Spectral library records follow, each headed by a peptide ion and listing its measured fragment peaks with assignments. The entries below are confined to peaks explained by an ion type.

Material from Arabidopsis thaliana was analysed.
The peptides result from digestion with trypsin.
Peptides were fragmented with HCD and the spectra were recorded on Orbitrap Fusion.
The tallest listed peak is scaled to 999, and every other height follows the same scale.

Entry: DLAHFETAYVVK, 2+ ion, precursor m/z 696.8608
110.07 692 Imm-H
120.08 115 Imm-F
129.10 449 y1-H2O
130.09 417 y1-NH3
136.08 637 Imm-Y
147.11 760 y1
181.11 137 internal AH-CO
201.12 477 a2
209.10 205 internal AH
229.12 297 b2
246.18 708 y2
345.25 215 y3
409.22 225 a4
437.21 622 b4
547.29 999 y9++
582.80 187 y10++
584.28 146 b5
713.33 320 b6
796.37 187 b7-H2O
809.44 375 y7
814.37 226 b7
867.40 353 b8-H2O
885.41 898 b8
956.51 930 y8
1048.48 928 b9
1093.56 219 y9
1147.55 336 b10
Probability: 0.99

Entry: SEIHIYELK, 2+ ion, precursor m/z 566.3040
84.04 80 Imm-E-H2O
84.08 276 Imm-K-NH3
86.10 999 Imm-L/I
102.06 85 Imm-E
110.07 530 Imm-H
129.10 512 y1-H2O
130.09 338 y1-NH3
136.08 175 Imm-Y
147.11 511 y1
189.09 341 a2
217.09 649 b2
242.19 79 y2-H2O
260.20 555 y2
371.23 83 y3-H2O
389.24 81 y3
401.73 581 y6++
406.20 139 internal IYE
439.24 183 a4
458.28 409 y7++
467.23 558 b4
522.80 65 y8++
543.27 240 internal HIYE
552.32 565 y4
580.32 411 b5
665.40 488 y5
743.38 169 b6
802.46 592 y6
872.43 446 b7
915.55 180 y7
Probability: 0.99